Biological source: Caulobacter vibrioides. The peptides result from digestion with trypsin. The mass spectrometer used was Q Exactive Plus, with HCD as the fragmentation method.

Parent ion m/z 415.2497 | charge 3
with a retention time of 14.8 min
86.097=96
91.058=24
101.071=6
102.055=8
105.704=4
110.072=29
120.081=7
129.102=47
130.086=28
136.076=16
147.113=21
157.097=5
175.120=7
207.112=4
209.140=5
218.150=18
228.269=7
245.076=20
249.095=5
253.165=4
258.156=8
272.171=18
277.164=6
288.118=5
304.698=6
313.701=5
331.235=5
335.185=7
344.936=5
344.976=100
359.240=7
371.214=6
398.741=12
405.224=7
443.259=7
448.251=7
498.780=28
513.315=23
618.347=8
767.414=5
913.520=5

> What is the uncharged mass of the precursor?
Multiplying (m/z − 1.00728) by 3 gives a neutral mass of 1242.727 Da.

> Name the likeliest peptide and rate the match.
IRDKIDTAIAK
P(correct): 99%

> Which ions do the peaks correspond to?
ion	m/z
y_1	147.113
y_2	218.150
y_3	331.235
y_6	618.347
b_4	513.315
b_5^2	313.701
b_6^2	371.214
b_8	913.520
y_1-H2O	129.102
y_1-NH3	130.086
b_2-NH3	253.165
b_5-H2O^2	304.698
b_8-H2O^2	448.251
internal-DTA	288.118
imm L/I	86.097

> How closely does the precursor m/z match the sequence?
The error is -1.9 ppm relative to the theoretical m/z of 415.2505.

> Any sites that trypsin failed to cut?
Cleavage did not occur after R2 and K4; the total is 2.